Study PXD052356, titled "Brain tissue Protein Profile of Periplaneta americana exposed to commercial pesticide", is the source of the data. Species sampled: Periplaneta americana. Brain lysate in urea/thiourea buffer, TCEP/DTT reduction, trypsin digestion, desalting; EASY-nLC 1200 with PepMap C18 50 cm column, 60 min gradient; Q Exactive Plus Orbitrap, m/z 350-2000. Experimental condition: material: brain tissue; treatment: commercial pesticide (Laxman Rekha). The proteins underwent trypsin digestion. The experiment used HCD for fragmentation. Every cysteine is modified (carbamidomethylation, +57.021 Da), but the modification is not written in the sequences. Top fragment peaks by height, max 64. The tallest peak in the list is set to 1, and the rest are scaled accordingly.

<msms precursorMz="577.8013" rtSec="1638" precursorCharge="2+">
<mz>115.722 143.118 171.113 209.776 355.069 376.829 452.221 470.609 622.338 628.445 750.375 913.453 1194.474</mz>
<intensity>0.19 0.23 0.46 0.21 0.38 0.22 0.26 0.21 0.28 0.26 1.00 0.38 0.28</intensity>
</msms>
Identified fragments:
- 452.221: y4
- 622.338: y6
- 750.375: y8
- 913.453: y9
- 171.113: b2
- 143.118: a2
Likeliest peptide: GLAYGAGLGYGR, 90%
PTMs: none | Theoretical neutral mass: 1153.5880 Da | Error: +0.0 ppm | Explained intensity: 60% | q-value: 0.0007 | Observed mass: 1153.588 Da